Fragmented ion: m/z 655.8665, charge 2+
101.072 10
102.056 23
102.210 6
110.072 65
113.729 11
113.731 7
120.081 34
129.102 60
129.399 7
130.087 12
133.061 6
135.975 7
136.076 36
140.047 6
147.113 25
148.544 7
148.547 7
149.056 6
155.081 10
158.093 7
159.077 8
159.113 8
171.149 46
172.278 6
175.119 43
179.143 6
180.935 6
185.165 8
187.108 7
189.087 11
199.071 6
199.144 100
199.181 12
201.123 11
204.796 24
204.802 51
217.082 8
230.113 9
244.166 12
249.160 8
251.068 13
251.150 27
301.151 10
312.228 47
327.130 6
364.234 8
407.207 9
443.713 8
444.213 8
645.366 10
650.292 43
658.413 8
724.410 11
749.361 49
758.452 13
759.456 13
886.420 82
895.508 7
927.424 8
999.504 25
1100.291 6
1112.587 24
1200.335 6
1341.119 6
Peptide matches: {"VVIIHVNEMTR": "very high"}
Mods: none
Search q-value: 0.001
Observed mass: 1309.718 Da
Stretches of unproven order: N7-E8, M9-T10
Ions assigned: 199.144: b2, 886.420: y7, 110.072: immonium H, 749.361: y6, 312.228: b3, 171.149: a2, 650.292: y5, 175.119: y1, 251.150: internal IH, 999.504: y8, 1112.587: y9, 102.056: immonium E, 758.452: b7-NH3, 407.207: y3, 444.213: y7^2+i, 364.234: internal IIH, 443.713: y7^2, 158.093: y1-NH3

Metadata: The digest was prepared with trypsin. Instrument = Q Exactive.